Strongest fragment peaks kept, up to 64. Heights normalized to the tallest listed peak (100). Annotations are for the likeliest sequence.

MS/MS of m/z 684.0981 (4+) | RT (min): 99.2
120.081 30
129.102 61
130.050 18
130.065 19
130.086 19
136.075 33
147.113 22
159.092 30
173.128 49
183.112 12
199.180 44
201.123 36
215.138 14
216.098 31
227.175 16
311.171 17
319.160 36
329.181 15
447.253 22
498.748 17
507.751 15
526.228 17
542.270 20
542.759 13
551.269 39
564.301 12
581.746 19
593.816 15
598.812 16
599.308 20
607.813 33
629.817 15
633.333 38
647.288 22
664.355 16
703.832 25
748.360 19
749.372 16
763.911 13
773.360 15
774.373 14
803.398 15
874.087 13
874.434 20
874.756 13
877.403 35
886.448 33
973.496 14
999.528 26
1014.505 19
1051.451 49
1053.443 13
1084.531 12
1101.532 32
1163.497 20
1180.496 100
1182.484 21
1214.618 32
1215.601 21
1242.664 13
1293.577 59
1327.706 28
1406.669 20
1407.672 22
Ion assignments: nothing assigned
ID: unassigned

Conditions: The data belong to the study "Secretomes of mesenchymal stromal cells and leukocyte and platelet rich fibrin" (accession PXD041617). Biological source: Homo sapiens. Conditioned media (48 h supplement-free culture or L-PRF), 3 kDa ultrafiltration, BCA assay, 10 µg protein trypsin digested; 0.5 µg peptides on Ultimate 3000 nano-LC with Orbitrap Exploris 480, label-free quantitation. Proteins were digested with trypsin. Fragment ions were generated by HCD.